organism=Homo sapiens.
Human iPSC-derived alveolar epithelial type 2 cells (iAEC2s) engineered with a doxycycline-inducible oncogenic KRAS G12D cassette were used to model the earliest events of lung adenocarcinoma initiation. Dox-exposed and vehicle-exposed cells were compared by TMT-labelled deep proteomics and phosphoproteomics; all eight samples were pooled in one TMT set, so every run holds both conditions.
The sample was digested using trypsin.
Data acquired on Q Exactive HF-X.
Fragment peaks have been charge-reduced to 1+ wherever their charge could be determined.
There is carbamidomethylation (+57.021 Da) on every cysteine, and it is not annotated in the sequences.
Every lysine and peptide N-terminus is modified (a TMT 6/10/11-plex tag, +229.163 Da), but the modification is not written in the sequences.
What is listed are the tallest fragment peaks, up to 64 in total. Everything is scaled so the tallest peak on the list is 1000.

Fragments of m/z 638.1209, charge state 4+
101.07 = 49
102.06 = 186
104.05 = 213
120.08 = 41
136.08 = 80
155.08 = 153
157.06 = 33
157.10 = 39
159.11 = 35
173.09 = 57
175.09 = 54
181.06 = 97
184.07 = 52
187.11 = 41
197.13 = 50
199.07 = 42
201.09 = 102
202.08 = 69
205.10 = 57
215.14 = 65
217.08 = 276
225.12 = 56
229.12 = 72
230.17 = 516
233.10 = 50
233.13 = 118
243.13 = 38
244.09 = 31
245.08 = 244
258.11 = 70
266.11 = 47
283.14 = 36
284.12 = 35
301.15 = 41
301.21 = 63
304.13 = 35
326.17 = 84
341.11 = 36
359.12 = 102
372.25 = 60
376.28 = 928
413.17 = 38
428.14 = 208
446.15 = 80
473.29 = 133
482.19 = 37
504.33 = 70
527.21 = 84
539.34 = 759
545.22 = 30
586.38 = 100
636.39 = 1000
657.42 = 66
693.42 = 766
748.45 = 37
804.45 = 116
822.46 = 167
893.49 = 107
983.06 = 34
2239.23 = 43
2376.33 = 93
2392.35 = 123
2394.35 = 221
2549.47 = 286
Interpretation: AATLAQELEKFNRDQK (prob. 90%)
Precursor mass error: -1.4 ppm | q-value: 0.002 | From protein: Structural maintenance of chromosomes protein 1A (SMC1A, Q14683) | Protein's organism: Homo sapiens | Measured neutral mass: 2548.454 Da | Order not shown by the fragments: Q6-D14
Annotated peaks: immonium Q (101.07), immonium E (102.06), immonium F (120.08), whole tag (230.17), b1+ (301.21), b2+ (372.25), y1+ (376.28), b3+ (473.29), y2+ (504.33), b4+ (586.38), b5+ (657.42), b10-H2O++ (748.45), p+ (2549.47)